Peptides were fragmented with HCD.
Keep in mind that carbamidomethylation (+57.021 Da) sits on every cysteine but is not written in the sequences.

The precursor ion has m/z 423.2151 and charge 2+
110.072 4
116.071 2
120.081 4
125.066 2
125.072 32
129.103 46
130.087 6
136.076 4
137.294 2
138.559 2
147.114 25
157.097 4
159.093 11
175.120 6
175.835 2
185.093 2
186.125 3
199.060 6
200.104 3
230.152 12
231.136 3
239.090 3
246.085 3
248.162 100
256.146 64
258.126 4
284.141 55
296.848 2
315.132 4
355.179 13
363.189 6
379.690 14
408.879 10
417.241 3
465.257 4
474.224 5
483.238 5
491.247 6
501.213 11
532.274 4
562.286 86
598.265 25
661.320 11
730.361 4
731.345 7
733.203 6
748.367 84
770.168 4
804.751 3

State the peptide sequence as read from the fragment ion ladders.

For the precursor at m/z 423.2151 in charge state 2+, the neutral mass is 844.416 Da.

y series, read from the C-terminus, starting from water plus a proton (19.018):
y1 147.114: +128.096 = K
y2 248.162: +101.048 = T
y3 363.189: +115.027 = D
y4 491.247: +128.058 = Q
y5 562.286: +71.039 = A
y6 748.367: +186.081 = W
Last y ion to MH+: 97.06 = P

b-ion series, N-terminus onward, starting at 1.007 (a proton):
b2 284.141: +283.134 = a gap that may be P + W (this step gives no order)
b3 355.179: +71.038 = A
b4 483.238: +128.059 = Q
b5 598.265: +115.027 = D
Taking water and the last b ion from MH+ leaves 229.15 = a gap that may be K + T (this step gives no order)

The sequence assigned to this spectrum is PWAQDTK, and its computed mass is 844.408 Da.

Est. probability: 0.99
Fragment assignments: 129.103 (y1-H2O) | 130.087 (y1-NH3) | 147.114 (y1) | 159.093 (W immonium) | 200.104 (AQ internal) | 230.152 (y2-H2O) | 231.136 (y2-NH3) | 248.162 (y2) | 256.146 (a2) | 258.126 (WA internal) | 284.141 (b2) | 315.132 (AQD internal) | 355.179 (b3) | 363.189 (y3) | 474.224 (y4-NH3) | 483.238 (b4) | 491.247 (y4) | 501.213 (WAQD internal) | 562.286 (y5) | 598.265 (b5) | 730.361 (y6-H2O) | 731.345 (y6-NH3) | 748.367 (y6)